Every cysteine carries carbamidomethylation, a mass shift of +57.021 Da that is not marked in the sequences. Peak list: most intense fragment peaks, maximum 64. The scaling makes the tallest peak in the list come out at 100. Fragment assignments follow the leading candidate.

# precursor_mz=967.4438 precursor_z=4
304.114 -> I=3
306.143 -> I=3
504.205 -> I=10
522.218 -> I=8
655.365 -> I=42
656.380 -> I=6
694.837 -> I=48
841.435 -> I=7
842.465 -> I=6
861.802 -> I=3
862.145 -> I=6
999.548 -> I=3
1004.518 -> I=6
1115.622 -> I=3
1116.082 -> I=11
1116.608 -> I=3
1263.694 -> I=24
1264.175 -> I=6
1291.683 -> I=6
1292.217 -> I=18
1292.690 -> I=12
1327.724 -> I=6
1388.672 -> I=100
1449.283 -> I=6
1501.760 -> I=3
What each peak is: 655.365 y(5), 841.435 y(6) +W, 1004.518 y(7) +Y, 1388.672 y(11), 694.837 y(11)++, 1501.760 y(12) +I, 304.114 b(3) +TDS, 522.218 b(5) +FA, 504.205 b(5)-H2O, 306.143 internal SFA
Likeliest peptide: TDSFALGVCNGCQMMSNLHELIPGTEYWPHFVR (confidence 0.60)

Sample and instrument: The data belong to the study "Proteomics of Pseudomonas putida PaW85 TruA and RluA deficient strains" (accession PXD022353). organism=Pseudomonas putida KT2440. Sample conditions: strain: PaW85 (KT2440 isogenic); material: whole cells; genotype: wild type; medium: M9 glucose + casamino acids; time: mid-log phase. Protease used: trypsin. MS/MS acquired on LTQ Orbitrap XL.